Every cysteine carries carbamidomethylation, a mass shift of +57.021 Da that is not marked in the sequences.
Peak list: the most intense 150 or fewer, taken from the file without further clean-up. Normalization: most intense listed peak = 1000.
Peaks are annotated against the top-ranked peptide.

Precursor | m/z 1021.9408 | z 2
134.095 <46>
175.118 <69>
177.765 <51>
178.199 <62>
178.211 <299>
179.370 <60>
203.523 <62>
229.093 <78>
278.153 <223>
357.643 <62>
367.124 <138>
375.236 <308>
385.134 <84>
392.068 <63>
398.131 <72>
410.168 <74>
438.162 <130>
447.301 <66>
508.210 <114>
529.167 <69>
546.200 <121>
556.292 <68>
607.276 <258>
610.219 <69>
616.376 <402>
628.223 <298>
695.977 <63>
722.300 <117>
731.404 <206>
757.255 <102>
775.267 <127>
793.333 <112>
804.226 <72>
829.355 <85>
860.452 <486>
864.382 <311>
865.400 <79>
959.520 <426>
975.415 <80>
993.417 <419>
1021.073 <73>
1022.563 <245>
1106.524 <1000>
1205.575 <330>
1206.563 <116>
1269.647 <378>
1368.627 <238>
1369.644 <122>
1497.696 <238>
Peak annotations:
| m/z | ion |
|---|---|
| 278.153 | y2 |
| 508.210 | y4 |
| 607.276 | y5 |
| 722.300 | y6 |
| 793.333 | y7 |
| 864.382 | y8 |
| 993.417 | y9 |
| 1106.524 | y10 |
| 1205.575 | y11 |
| 1368.627 | y12 |
| 1497.696 | y13 |
| 546.200 | b5 |
| 975.415 | y9-H2O |
| 398.131 | b4-NH3 |
| 529.167 | b5-NH3 |
| 229.093 | internal-NN |
Peptide: ADNNMEYVIEAADVDDMK
P(correct): 99%
Modifications: none | Elemental formula: C84H131N21O34S2 | Monoisotopic mass: 2041.8609 Da | Precursor error: +3.0 ppm | Cleavages seen: 11 of 17 | Precursor neutral mass: 2041.867 Da | Stretches of unproven order: A1-M5, M17-K18

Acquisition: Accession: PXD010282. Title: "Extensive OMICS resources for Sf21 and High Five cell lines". The study's record names Spodoptera frugiperda and Trichoplusia ni. Conditions of this sample: strain: High Five; material: cells; extract: tryptic peptides, high pH reversed-phase prefractionated; method: MaxQuant Andromeda peak list, HCD FTMS. Proteins were proteolysed with trypsin. Peaks come from MaxQuant's processed lists, in which most multiply charged fragments are given as 1+.